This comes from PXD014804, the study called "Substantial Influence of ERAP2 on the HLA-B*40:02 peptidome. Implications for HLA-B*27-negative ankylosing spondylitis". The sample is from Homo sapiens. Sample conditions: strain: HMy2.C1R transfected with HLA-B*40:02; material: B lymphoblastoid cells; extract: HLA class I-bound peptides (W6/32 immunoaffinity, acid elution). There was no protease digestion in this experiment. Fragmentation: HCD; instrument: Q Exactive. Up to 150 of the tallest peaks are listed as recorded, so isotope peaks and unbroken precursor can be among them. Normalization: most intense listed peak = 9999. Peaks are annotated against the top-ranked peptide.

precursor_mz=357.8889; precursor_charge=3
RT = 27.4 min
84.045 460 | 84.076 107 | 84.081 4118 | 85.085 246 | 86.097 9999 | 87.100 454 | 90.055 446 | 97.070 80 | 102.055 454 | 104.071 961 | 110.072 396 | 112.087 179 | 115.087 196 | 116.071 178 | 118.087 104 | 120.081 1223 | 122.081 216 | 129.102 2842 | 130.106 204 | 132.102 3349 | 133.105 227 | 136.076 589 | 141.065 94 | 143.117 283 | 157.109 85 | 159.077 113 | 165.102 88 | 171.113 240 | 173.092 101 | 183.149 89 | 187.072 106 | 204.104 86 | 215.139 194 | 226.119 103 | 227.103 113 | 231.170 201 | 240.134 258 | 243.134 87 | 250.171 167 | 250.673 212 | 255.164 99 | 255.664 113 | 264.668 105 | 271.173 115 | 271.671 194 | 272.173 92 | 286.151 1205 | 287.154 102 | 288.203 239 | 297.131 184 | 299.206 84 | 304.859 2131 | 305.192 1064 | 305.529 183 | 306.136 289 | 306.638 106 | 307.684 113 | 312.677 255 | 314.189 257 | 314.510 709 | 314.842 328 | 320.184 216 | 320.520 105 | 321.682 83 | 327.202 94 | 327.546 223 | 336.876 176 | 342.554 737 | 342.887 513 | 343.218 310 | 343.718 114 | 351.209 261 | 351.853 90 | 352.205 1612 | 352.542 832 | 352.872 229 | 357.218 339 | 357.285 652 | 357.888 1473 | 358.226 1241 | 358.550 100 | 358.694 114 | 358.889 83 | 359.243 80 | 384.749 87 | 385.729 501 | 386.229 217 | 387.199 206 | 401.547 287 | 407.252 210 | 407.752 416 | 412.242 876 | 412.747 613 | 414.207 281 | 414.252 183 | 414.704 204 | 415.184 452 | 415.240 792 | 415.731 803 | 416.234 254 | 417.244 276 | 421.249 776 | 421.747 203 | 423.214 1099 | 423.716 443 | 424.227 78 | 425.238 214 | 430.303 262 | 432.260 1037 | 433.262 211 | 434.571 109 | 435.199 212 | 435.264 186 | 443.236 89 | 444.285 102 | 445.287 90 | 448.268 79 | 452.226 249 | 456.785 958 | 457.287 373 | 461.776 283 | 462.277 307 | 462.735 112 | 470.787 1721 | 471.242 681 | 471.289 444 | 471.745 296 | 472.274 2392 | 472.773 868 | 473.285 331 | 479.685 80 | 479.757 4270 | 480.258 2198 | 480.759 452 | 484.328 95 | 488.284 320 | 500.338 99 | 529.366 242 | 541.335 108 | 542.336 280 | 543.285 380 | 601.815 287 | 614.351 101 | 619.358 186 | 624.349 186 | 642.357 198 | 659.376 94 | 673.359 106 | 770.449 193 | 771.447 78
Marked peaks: 84.05 immonium E-H2O, 84.08 immonium K-NH3, 85.09 immonium K-NH3 M+1, 86.10 immonium L/I, 87.10 immonium L/I M+1, 102.06 immonium E, 112.09 immonium R-NH3, 132.10 y_1, 133.11 y_1 M+1, 231.17 y_2, 286.15 b_2, 287.15 b_2 M+1, 299.21 internal VKA, 312.68 b_5-H2O++, 321.68 b_5++, 357.89 parent+++, 358.23 parent+++ M+1, 384.75 y_7-H2O++, 385.73 b_6++, 386.23 b_6++ M+1, 387.20 a_3, 412.24 b_7-H2O++, 412.75 b_7-H2O++ M+1, 421.25 b_7++, 421.75 b_7++ M+1, 430.30 y_4, 461.78 b_8-H2O++, 462.28 b_8-H2O++ M+1, 470.79 b_8++, 471.29 b_8++ M+1, 529.37 y_5, 543.29 b_4, 624.35 b_5-H2O, 642.36 b_5, 770.45 b_6, 771.45 b_6 M+1
Leading candidate: REEKVKAVL (99%)
Formula: C47H86N14O14; Calculated mass: 1070.6448 Da; Mass error: +0.1 ppm; Backbone bonds with an ion: 6 of 8; Protein: Dynein axonemal heavy chain 17 (DNAH17, Q9UFH2); Residues: 4193-4201; Protein's organism: Homo sapiens; Neutral mass: 1070.645 Da; Stretches of unproven order: R1-E2, E3-K4